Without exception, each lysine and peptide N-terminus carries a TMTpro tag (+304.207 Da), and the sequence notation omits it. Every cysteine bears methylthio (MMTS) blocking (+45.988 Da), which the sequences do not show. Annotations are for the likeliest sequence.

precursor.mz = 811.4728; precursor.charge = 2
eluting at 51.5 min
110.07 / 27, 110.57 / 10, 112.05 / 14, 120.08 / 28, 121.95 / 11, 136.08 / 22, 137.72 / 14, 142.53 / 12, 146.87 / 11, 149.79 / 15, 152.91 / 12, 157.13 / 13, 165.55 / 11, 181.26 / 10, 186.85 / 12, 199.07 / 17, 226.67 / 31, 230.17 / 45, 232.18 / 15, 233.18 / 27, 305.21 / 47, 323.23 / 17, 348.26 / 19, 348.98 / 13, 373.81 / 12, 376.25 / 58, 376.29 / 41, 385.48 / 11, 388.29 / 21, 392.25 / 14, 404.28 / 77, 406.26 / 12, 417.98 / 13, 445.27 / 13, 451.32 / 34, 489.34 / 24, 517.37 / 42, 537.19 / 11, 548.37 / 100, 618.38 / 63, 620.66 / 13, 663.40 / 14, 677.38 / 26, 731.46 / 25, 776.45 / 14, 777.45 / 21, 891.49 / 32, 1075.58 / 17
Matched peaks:
- y1 +K, 451.32
- y2 +P, 548.37
- y3 +D, 663.40
- y5 +PM, 891.49
- b1 +A, 376.25
- b2 +I, 489.34
- b3 +E, 618.38
- b4 +L, 731.46
- a1, 348.26
- tag ion, 305.21
Putative IDs:
#1 AIELPMDPK	0.99
Molecular formula: C61[13C]14H126N12[15N]4O20S; Monoisotopic mass: 1620.9406 Da; Error: -5.9 ppm; Explained intensity: 36%; Bond coverage: 7 of 8; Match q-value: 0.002; Protein match: Heterogeneous nuclear ribonucleoprotein A/B (HNRNPAB, Q99729); Protein positions: 182-190; Observed mass: 1620.931 Da; Order not fixed by the main ion series: P5-M6

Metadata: The material is from Homo sapiens. Conditions of this sample: strain: LNCaP; material: nuclear lysate. The digest was prepared with trypsin. Instrument = Orbitrap Exploris 480; fragmentation = HCD.